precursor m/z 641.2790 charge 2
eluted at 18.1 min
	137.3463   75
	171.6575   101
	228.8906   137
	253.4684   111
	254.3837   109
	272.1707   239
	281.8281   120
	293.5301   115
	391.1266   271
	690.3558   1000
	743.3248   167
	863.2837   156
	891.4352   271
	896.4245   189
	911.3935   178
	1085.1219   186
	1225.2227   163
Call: M(+15.99)DQSNPYASPR
Assignment confidence: strong
Modifications: oxidation on M1
Theoretical neutral mass: 1280.5456 Da
Precursor mass error: -1.6 ppm
Bonds covered: 3 of 10
Order not fixed by the main ion series: M1-Q3, S4-N5, P6-S9, P10-R11
Peak labels:
| m/z | ion |
|---|---|
| 690.3558 | y6 |
| 391.1266 | b3 |
| 891.4352 | y8 |
| 272.1707 | y2 |

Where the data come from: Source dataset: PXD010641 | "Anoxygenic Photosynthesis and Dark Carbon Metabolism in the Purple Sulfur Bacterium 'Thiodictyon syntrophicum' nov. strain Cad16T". This sample is of Candidatus Thiodictyon syntrophicum str. Cad16 origin. Sample details: strain: Cad16T; genome: GCA_002813775.1; material: cells from in situ dialysis bag culture; medium: autotrophic Pfennig's medium II; setting: Lake Cadagno chemocline, in situ. The proteins had been digested by trypsin. The measurements used Q Exactive as the mass spectrometer and HCD for fragmentation.